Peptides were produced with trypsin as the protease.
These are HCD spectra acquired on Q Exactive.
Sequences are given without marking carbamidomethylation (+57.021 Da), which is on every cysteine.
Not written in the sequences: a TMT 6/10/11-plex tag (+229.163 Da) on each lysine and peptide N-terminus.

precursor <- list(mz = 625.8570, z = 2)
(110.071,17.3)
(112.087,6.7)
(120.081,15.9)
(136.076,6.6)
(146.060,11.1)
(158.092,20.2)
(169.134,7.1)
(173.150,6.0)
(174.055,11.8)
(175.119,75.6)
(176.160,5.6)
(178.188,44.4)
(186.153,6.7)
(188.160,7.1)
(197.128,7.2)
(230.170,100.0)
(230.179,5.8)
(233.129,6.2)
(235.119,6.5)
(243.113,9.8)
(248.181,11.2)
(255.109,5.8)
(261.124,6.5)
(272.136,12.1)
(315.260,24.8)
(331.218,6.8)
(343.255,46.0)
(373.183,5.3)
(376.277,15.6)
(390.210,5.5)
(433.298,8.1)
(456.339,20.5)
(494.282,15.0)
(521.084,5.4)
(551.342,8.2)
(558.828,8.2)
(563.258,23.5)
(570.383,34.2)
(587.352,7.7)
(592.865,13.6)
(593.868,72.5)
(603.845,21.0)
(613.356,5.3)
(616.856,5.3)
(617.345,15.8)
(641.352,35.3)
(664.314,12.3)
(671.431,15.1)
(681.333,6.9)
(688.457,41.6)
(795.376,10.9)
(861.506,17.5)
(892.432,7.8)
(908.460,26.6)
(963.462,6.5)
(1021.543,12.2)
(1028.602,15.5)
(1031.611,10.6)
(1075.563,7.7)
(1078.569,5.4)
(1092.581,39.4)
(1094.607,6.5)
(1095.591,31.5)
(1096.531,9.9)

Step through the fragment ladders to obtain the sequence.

In neutral form, the 2+ precursor at m/z 625.8570 has a mass of 1249.699 Da.

Reading from the C-terminal end, the y series starts at water plus a proton (19.018):
y1 175.119: +156.101 = R
y3 390.210: +215.091 = maybe N + T, or Q + S; order not shown
y5 681.333: +291.123 = maybe Q + Y; order not shown
y6 795.376: +114.043 = N
y7 908.460: +113.084 = L/I
How far from the last y ion to MH+? 342.25 = L/I with the terminal +229.16

For the b series, read from the N-terminus and start from a proton (1.007):
b1 343.255: +342.248 = L/I with the terminal +229.16
b2 456.339: +113.084 = L/I
b3 570.383: +114.044 = N
b4 671.431: +101.048 = T
b5 861.506: +190.075 = W(+3.99)
Delta mass, final b ion to full peptide (MH+ minus water): 371.19 = a stretch of undetermined residues

These steps get as far as LLNTW[Trp->Kynurenin][215.091]R, leaving the gaps open. Mass does not tell L from I, so L stands for either.

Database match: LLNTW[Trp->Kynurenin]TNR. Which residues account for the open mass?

Gap 215.091 -> TN (215.091)
Whole peptide: calculated 1249.698 Da, measured 1249.699.

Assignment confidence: 90%
Explained peaks: 112.09 imm. R-NH3, 158.09 y1-NH3, 175.12 y1, 230.17 whole tag, 272.14 y2-NH3, 315.26 a1, 343.26 b1, 373.18 y3-NH3, 390.21 y3, 456.34 b2, 563.26 y4-NH3, 570.38 b3, 616.86 p-H2O 2+, 617.35 p-NH3 2+, 671.43 b4, 681.33 y5, 795.38 y6, 861.51 b5, 908.46 y7